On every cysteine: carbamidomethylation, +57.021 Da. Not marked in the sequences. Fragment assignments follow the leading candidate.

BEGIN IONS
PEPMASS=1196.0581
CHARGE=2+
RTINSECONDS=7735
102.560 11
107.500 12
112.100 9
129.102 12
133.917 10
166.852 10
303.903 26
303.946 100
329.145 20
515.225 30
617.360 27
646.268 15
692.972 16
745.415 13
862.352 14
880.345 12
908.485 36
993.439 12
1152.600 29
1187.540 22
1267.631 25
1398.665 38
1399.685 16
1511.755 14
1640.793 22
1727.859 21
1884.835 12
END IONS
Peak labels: [(129.102, "y1-H2O"), (329.145, "b4-H2O"), (515.225, "b5-H2O"), (617.360, "y6"), (646.268, "b6-H2O"), (745.415, "y7"), (862.352, "b8-H2O"), (880.345, "b8"), (908.485, "y8"), (993.439, "b9"), (1152.600, "y10"), (1187.540, "prec-NH3^2+"), (1267.631, "y11"), (1398.665, "y12"), (1511.755, "y13"), (1640.793, "y14"), (1727.859, "y15")]
Ranked matches:
  SGTTWMSEIMDMIYQGGKLDK	high
Mods: none
Molecular formula: C103H163N25O34S3
Monoisotopic mass: 2390.0956 Da
Intensity explained: 62%
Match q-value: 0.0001
Organism: Mus musculus
Neutral mass: 2390.102 Da

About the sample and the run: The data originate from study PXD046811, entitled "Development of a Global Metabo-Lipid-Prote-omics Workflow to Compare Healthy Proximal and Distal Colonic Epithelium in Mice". Taxon: Mus musculus. Sample details: genotype: wild type; health: healthy. Digestion protease: trypsin. Fragmentation: HCD; instrument: Q Exactive HF-X.